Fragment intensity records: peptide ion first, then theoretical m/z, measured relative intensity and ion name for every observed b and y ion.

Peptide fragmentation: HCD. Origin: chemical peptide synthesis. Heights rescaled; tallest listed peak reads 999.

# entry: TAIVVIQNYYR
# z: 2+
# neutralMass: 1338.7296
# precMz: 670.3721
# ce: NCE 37
MZ  INTENSITY  assignment
173.092  579  b2
175.119  170  y1
286.176  599  b3
338.182  80  y2
385.245  210  b4
484.313  40  b5
501.246  70  y3
615.289  180  y4
743.347  390  y5
856.431  769  y6
955.500  999  y7
1054.568  689  y8
1167.652  110  y9

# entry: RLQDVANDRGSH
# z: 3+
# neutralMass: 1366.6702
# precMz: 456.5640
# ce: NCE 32
MZ  INTENSITY  assignment
156.077  390  y1
199.629  20  b3++
228.619  100  y4++
243.109  20  y2
257.143  30  b4++
270.192  120  b2
286.133  30  y5++
300.130  40  y3
343.154  50  y6++
378.673  90  y7++
398.251  120  b3
428.207  110  y8++
456.231  50  y4
513.278  999  b4
534.781  60  b9++
563.292  60  b10++
571.258  80  y5
606.808  240  b11++
612.346  180  b5
683.383  60  b6
685.301  220  y6
756.338  220  y7
797.426  10  b7
855.407  20  y8
912.453  40  b8
970.434  20  y9

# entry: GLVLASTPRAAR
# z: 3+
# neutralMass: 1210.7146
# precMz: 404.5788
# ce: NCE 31
MZ  INTENSITY  assignment
171.113  200  b2
175.119  240  y1
270.181  130  b3
285.677  170  y5++
336.201  50  y6++
379.717  210  y7++
415.236  819  y8++
471.778  999  y9++
473.294  20  y4
521.312  470  y10++
570.347  140  y5
671.395  10  y6
758.427  40  y7
829.464  30  y8

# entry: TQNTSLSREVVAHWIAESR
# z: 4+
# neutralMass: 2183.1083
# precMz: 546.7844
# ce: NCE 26
MZ  INTENSITY  assignment
230.114  230  b2
262.151  90  y2
344.156  10  b3
381.201  20  y6++
449.730  40  y7++
462.231  100  y4
485.249  20  y8++
509.252  20  b9++
513.939  20  y13+++
534.783  20  y9++
537.274  30  b14+++
551.634  30  y14+++
575.315  130  y5
580.644  70  y15+++
584.317  20  y10++
608.320  20  b11++
614.327  140  y16+++
652.341  999  y17+++
695.027  90  y18+++
712.368  40  b13++
761.394  110  y6
870.463  20  y15++
898.453  20  y7

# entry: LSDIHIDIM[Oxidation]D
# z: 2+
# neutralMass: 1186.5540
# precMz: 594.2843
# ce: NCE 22
MZ  INTENSITY  assignment
134.045  70  y1
201.123  110  b2
281.080  410  y2
316.150  50  b3
394.164  100  y3
397.706  20  b7++
429.234  20  b4
454.248  100  b8++
494.226  10  y8++
509.191  70  y4
527.766  999  b9++
566.293  110  b5
622.275  40  y5
679.377  110  b6
759.334  60  y6
794.404  260  b7
872.418  40  y7
907.488  599  b8
987.445  160  y8
1054.524  70  b9
1074.477  150  y9

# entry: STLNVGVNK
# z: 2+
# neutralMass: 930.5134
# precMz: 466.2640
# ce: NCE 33
MZ  INTENSITY  assignment
147.113  140  y1
189.087  549  b2
261.156  759  y2
302.171  30  b3
360.224  160  y3
372.224  20  y7++
416.214  80  b4
417.246  929  y4
515.282  40  b5
516.314  629  y5
630.357  999  y6
743.441  799  y7
844.489  40  y8

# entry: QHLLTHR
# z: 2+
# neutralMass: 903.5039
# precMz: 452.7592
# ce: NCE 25
MZ  INTENSITY  assignment
175.119  220  y1
266.125  190  b2
312.178  150  y2
320.200  10  y5++
379.209  120  b3
388.730  330  y6++
413.226  559  y3
526.310  669  y4
639.394  999  y5
730.399  10  b6
776.453  30  y6